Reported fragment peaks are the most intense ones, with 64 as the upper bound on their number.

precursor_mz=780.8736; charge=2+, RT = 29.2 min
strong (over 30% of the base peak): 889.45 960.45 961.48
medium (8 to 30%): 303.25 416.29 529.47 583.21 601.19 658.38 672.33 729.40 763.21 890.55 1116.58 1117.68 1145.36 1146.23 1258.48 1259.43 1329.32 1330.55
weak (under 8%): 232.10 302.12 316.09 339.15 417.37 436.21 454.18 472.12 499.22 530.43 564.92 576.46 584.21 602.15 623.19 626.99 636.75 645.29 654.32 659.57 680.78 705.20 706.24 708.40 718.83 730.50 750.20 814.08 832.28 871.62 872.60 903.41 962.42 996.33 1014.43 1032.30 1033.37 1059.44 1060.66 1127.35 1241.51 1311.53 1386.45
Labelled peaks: 232.10 = y2 +GR, 303.25 = y3 +A, 416.29 = y4 +L, 529.47 = y5 +I, 658.38 = y6 +E, 729.40 = y7 +A, 889.45 = y8 +C(cam), 960.45 = y9 +A, 1059.44 = y10 +V, 1116.58 = y11 +G, 680.78 = y13++ +DE, 316.09 = b3 +AED, 601.19 = b6 +EGV, 672.33 = b7 +A, 832.28 = b8 +C(cam), 903.41 = b9 +A, 1032.30 = b10 +E, 1145.36 = b11 +I, 1258.48 = b12 +L, 1386.45 = b14 +AG, 583.21 = b6-H2O, 654.32 = b7-H2O, 1014.43 = b10-H2O, 1127.35 = b11-H2O, 1311.53 = b13-H2O, 417.37 = y4 13C, 584.21 = b6-H2O 13C, 602.15 = b6 13C, 659.57 = y6 13C, 730.50 = y7 13C, 890.55 = y8 13C, 961.48 = y9 13C, 1033.37 = b10 13C, 1146.23 = b11 13C, 1259.43 = b12 13C
Best match: AEDEGVAC(cam)AEILAGR (high, 99%)
Mods: carbamidomethylation on C8
Formula: C63H105N19O25S
Calculated mass: 1559.7250 Da
Precursor mass error: +4.9 ppm
Explained intensity: 78%
Bonds covered: 13 of 14
Protein match: Dihydrolipoyl dehydrogenase (Q04933)
Protein positions: 337-351
Taxon: Trypanosoma brucei
Stretches of unproven order: A1-E2

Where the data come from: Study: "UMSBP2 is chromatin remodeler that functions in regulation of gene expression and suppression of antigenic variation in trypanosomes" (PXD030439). Taxon: Trypanosoma brucei. Recorded for this sample: material: cell lysate; treatment: affinity pull-down with TbUMSBP2 bait; extract: high-salt eluate, SDS-PAGE gel band, tryptic digest. Proteolysis was carried out with trypsin. MS2 spectra: CID, acquired on LTQ Orbitrap. MS2 resolution: low (0.5 m/z tolerance).